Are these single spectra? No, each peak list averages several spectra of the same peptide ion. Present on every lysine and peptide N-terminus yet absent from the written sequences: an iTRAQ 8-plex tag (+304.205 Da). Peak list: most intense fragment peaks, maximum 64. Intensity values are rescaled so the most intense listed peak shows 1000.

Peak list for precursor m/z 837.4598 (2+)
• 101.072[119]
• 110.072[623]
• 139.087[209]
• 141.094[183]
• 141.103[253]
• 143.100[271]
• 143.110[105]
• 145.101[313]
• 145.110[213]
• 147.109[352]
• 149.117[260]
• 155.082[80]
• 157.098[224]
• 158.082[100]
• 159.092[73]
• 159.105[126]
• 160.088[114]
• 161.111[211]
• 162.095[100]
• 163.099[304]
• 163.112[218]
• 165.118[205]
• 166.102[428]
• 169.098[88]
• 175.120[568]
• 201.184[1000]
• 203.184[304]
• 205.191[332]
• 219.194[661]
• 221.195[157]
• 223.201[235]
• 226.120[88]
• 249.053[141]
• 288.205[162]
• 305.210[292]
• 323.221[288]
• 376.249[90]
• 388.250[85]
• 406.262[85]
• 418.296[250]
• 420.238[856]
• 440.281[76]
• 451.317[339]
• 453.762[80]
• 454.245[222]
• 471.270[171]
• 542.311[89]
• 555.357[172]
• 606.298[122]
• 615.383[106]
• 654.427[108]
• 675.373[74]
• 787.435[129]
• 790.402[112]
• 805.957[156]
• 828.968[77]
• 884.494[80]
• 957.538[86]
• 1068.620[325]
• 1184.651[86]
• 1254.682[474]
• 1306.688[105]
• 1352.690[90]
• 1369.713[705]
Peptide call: N[Deamidated]ADALTLQAPAQR
Confidence in the match: very strong
Next best: none close
Mods: deamidation on N1 | Elemental formula: C64[13C]7H120N21[15N]O24 | Share of listed intensity explained: 23%
Peak identities:
101.072: imm. Q
175.120: y1
305.210: cleaved tag
420.238: b1
454.245: y4-NH3
471.270: y4
542.311: y5
606.298: b3
828.968: parent-NH3++
884.494: y8
1068.620: y10
1254.682: y12

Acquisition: Sample from Escherichia coli. Ions fragmented via HCD.